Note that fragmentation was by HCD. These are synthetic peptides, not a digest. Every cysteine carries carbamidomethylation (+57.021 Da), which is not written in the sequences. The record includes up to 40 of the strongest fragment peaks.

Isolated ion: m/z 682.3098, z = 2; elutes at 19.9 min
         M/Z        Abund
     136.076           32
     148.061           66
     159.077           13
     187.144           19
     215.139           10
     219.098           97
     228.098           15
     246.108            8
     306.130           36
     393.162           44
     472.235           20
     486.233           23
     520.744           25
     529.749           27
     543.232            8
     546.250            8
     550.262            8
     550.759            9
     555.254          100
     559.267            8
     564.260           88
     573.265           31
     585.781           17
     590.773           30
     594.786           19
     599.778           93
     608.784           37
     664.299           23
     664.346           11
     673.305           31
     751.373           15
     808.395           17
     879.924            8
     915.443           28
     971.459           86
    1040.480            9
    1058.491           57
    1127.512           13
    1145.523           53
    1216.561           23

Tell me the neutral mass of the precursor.
1362.605 Da, calculated as (m/z − 1.00728) × 2.

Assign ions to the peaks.
148.061 y1 +E, 219.098 y2 +A, 306.130 y3 +S, 393.162 y4 +S, 664.346 b6, 751.373 b7 +S, 808.395 b8 +G, 971.459 b9 +Y, 486.233 b9 2+, 1058.491 b10 +S, 529.749 b10 2+, 1145.523 b11 +S, 573.265 b11 2+, 1216.561 b12 +A, 608.784 b12 2+, 1040.480 b10-H2O, 520.744 b10-H2O 2+, 1127.512 b11-H2O, 564.260 b11-H2O 2+, 599.778 b12-H2O 2+, 673.305 precursor-H2O 2+, 159.077 int SA, 228.098 int SSA-H2O, 246.108 int SSA, 136.076 immonium Y

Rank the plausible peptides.
1. LGSRYSSGYSSAE (0.99)

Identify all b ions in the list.
b6, b7, b8, b9, b10, b11 and b12.

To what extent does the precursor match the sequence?
The calculated value is m/z 682.3099, and the resulting error is -0.1 ppm.